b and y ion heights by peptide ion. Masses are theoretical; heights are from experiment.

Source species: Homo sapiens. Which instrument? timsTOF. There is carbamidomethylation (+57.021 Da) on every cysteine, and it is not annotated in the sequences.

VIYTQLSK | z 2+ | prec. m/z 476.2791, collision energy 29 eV
213.160 16 b2
234.145 7 y2
347.229 8 y3
376.223 9 b3
475.287 14 y4
576.335 31 y5
605.329 11 b5
739.398 100 y6
852.483 20 y7

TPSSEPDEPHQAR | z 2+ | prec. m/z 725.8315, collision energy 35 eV
246.156 65 y2
373.172 62 b4
374.215 87 y3
502.214 72 b5
511.274 72 y4
608.326 100 y5
714.294 81 b7
737.369 32 y6
843.337 80 b8
852.396 74 y7
940.389 79 b9
949.449 79 y8
1078.491 58 y9
1165.523 39 y10
1252.555 50 y11
1276.544 68 b12

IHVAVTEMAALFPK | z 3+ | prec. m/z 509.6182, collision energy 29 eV
244.166 16 y2
350.219 12 b3
375.711 46 b7(2+)
391.234 21 y3
421.256 28 b4
504.318 20 y4
520.324 55 b5
575.355 32 y5
621.372 18 b6
646.392 100 y6
750.414 41 b7
777.433 32 y7
881.455 20 b8
906.475 14 y8
1023.529 33 b10
1106.591 10 y10

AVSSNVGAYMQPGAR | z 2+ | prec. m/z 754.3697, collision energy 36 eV
258.145 57 b3
345.177 31 b4
400.230 75 y4
459.220 18 b5
528.289 70 y5
558.288 74 b6
615.310 28 b7
659.329 39 y6
686.347 41 b8
822.393 32 y7
849.410 24 b9
893.430 19 y8
950.451 100 y9
980.451 28 b10
1049.520 98 y10
1108.509 18 b11
1163.563 35 y11
1205.562 13 b12
1250.595 39 y12
1333.620 21 b14
1337.627 14 y13

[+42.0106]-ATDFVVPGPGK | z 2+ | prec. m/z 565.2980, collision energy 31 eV
301.187 29 y3
330.130 10 b3
358.208 22 y4
455.261 100 y5
477.198 21 b4
554.330 28 y6
576.266 26 b5
653.398 15 y7
675.335 11 b6
772.388 7 b7
800.466 7 y8
915.493 21 y9
926.462 19 b9
983.483 18 b10
1016.541 19 y10

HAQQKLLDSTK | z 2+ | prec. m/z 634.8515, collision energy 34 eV
209.103 100 b2
248.160 53 y2
1021.543 22 b9
1060.600 74 y9
1131.637 25 y10

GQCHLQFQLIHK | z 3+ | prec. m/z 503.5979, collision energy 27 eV
255.674 41 y4(2+)
284.172 60 y2
298.634 75 b5(2+)
393.237 100 y6(2+)
397.256 38 y3
436.198 64 b7(2+)
483.177 59 b4
500.227 48 b8(2+)
510.340 79 y4
513.808 21 y8(2+)
582.338 91 y9(2+)
596.261 48 b5
638.398 35 y5
662.353 73 y10(2+)
724.320 36 b6
785.467 71 y6
871.388 22 b7
913.525 12 y7
999.447 19 b8
1026.609 50 y8
1112.531 22 b9
1225.615 30 b10

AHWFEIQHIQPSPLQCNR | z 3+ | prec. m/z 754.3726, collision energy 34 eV
209.103 43 b2
394.198 42 y6(2+)
395.183 34 b3
525.251 100 b8(2+)
581.793 49 b9(2+)
645.823 89 b10(2+)
671.294 20 b5
675.341 65 y11(2+)
690.335 79 y5
787.388 58 y6
933.968 68 y15(2+)
971.473 32 y8
1027.007 54 y16(2+)
1099.531 36 y9
1349.674 35 y11

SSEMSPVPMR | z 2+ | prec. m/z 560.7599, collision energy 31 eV
304.114 13 b3
403.212 19 y3
435.154 25 b4
502.281 12 y4
522.186 10 b5
599.333 100 y5
686.365 34 y6
718.308 15 b7
817.406 15 y7
946.401 4 b9
946.448 11 y8
1033.480 8 y9

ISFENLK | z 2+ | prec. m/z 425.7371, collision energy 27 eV
374.240 65 y3
503.282 42 y4
591.277 14 b5
650.351 72 y5
737.383 100 y6

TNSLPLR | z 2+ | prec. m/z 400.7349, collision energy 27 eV
216.098 31 b2
288.203 15 y2
303.130 26 b3
385.256 100 y3
498.340 56 y4
585.372 34 y5
699.415 10 y6

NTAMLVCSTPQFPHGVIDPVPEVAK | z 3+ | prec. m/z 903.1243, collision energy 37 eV
216.098 54 b2
287.135 23 b3
418.175 60 b4
531.260 100 b5
543.314 31 y5
630.328 81 b6
630.851 75 y12(2+)
679.377 61 y13(2+)
739.435 45 y7
752.912 34 y14(2+)
790.359 30 b7
821.379 25 b15(2+)
865.467 83 y16(2+)
877.391 23 b8
915.991 65 y17(2+)
959.507 60 y18(2+)
978.438 25 b9
984.969 37 b18(2+)
1033.495 39 b19(2+)
1039.522 68 y19(2+)
1089.057 94 y20(2+)
1145.599 71 y21(2+)
1211.119 43 y22(2+)
1246.637 68 y23(2+)
1297.161 25 y24(2+)

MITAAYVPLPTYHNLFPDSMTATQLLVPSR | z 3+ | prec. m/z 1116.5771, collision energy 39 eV
346.180 62 b3
359.204 75 y3
417.217 39 b4
458.272 69 y4
488.254 40 b5
571.356 24 y5
651.317 36 b6
684.440 57 y6
750.385 38 b7
758.395 51 y14(2+)
786.898 53 b14(2+)
843.440 48 b15(2+)
847.438 43 b8
888.472 25 y16(2+)
913.547 19 y8
916.974 87 b16(2+)
984.584 74 y9
1066.530 44 b19(2+)
1085.631 39 y10
1194.604 47 y21(2+)
1218.092 63 b22(2+)
1268.616 49 b23(2+)
1299.673 100 y23(2+)
1349.207 54 y24(2+)
1389.188 38 b25(2+)
1430.739 48 y25(2+)
1445.729 38 b26(2+)
1466.257 56 y26(2+)
1495.264 43 b27(2+)
1501.776 21 y27(2+)
1515.784 14 y14
1552.300 19 y28(2+)

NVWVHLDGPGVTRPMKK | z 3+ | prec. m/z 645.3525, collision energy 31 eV
499.266 66 b4
507.300 56 y9(2+)
649.866 36 y12(2+)
718.396 69 y13(2+)
749.409 36 b6
760.450 39 y6
860.969 100 y15(2+)
864.436 28 b7
1070.614 63 y10
1185.641 31 y11